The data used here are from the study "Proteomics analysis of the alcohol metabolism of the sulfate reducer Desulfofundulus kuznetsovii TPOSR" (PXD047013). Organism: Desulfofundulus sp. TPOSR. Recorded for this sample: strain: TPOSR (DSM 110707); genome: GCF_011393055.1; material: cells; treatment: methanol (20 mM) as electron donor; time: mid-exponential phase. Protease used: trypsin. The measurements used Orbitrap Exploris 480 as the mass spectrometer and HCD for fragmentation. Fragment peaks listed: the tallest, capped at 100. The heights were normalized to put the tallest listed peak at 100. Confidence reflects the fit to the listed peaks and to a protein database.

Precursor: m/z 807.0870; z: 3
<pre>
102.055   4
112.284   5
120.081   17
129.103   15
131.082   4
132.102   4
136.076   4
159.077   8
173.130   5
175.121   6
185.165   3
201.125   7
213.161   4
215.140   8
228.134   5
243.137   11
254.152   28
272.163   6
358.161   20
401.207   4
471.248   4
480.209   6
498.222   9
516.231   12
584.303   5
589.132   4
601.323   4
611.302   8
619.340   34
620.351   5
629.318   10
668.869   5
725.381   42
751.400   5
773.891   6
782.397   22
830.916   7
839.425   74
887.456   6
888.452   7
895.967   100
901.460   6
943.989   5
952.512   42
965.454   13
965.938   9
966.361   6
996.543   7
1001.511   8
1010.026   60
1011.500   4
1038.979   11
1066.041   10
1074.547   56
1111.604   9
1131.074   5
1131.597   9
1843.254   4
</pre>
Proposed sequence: GTLEDILNNPDSITGQYLSGRR (probable, 90%)
Modified residues: none
Chemical formula: C102H167N31O37
Explained intensity: 80%
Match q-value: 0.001
Source protein: UvrABC system protein A (uvrA, A0A1M6C3E3)
Position in protein: 572-593
Order taken from the database: G1-T2, P10-D11, S12-R21
Peak labels: 102.055 = imm E; 131.082 = a2+; 136.076 = imm Y; 159.077 = b2+; 173.130 = int SI-CO; 175.121 = y1+; 201.125 = int SI; 215.140 = int TL; 228.134 = int LN; 243.137 = int LE; 254.152 = b3-H2O+; 272.163 = b3+; 358.161 = int LED; 401.207 = b4+; 471.248 = int LEDI; 498.222 = b5-H2O+; 516.231 = b5+; 601.323 = a6+; 611.302 = b6-H2O+; 619.340 = y11++; 629.318 = b6+; 725.381 = y13++; 773.891 = y14-NH3++; 782.397 = y14++; 830.916 = y15-NH3++; 839.425 = y15++; 887.456 = y16-NH3++; 895.967 = y16++; 943.989 = y17-NH3++; 952.512 = y17++; 1001.511 = y18-NH3++; 1010.026 = y18++; 1066.041 = y19-NH3++; 1074.547 = y19++; 1131.074 = y20++